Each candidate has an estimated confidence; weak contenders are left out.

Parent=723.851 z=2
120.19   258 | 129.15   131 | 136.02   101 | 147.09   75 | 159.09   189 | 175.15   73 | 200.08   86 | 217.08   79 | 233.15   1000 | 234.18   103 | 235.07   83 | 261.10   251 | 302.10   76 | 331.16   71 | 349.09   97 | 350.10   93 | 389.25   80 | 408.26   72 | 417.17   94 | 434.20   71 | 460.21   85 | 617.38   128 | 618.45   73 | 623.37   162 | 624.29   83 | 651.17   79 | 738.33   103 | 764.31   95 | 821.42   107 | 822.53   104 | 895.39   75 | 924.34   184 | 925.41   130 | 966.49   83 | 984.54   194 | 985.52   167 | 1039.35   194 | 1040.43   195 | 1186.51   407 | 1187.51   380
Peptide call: FIFDWDYALEK (99%)
Matched intensity: 63% | Backbone bonds with an ion: 8 of 10 | Measured neutral mass: 1445.687 Da
Labelled peaks:
233.15	a2
1186.51	y9
1187.51	y9 M+1
261.10	b2
1040.43	b8-H2O
1039.35	y8
159.09	immonium W
924.34	y7
623.37	y5
129.15	y1-H2O
925.41	y7 M+1
738.33	y6
136.02	immonium Y
460.21	y4
624.29	y5 M+1
389.25	y3
147.09	y1
408.26	b3

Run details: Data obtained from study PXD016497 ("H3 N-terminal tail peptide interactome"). Sample organism: Xenopus laevis. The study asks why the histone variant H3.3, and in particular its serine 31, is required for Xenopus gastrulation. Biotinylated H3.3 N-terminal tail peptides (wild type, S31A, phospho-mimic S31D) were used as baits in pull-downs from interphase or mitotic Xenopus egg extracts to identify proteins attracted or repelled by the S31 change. Recorded for this sample: material: egg extract; extract: biotinylated H3.3 N-terminal tail peptide pull-down, streptavidin beads. The protein sample was treated with trypsin for digestion. Setup: Orbitrap Fusion, HCD. Expect fragment mass errors of up to 0.5 m/z.